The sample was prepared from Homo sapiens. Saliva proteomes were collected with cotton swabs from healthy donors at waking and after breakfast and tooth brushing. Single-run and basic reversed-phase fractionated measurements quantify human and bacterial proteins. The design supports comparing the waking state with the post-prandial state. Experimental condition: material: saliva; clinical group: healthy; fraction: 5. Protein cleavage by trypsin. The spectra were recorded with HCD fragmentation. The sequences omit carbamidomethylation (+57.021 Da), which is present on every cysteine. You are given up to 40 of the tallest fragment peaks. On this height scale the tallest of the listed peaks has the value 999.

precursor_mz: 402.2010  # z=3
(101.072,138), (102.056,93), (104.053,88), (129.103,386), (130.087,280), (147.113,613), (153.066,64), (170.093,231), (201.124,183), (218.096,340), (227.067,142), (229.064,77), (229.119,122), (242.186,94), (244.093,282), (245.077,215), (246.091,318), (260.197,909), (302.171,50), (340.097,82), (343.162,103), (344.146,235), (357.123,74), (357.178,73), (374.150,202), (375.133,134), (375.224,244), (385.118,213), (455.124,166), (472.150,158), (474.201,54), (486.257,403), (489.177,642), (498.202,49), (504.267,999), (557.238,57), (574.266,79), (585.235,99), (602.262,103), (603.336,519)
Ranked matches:
  NMQDLVEDLK [99%]
Mods: none; Formula: C50H85N13O19S; Theoretical neutral mass: 1203.5805 Da; Order not shown by the fragments: N1-M2
Annotation:
147.113 y1
260.197 y2
375.224 y3
504.267 y4
603.336 y5
302.171 y5++
246.091 b2
374.150 b3
489.177 b4
602.262 b5
129.103 y1-H2O
130.087 y1-NH3
242.186 y2-H2O
486.257 y4-H2O
229.064 b2-NH3
357.123 b3-NH3
472.150 b4-NH3
585.235 b5-NH3
218.096 a2
574.266 a5
201.124 int(DL-CO)
227.067 int(ED-H2O)
229.119 int(DL)
244.093 int(QD)
245.077 int(ED)
344.146 int(VED)
357.178 int(QDL)
375.133 int(MQD)
101.072 Imm-Q
102.056 Imm-E
104.053 Imm-M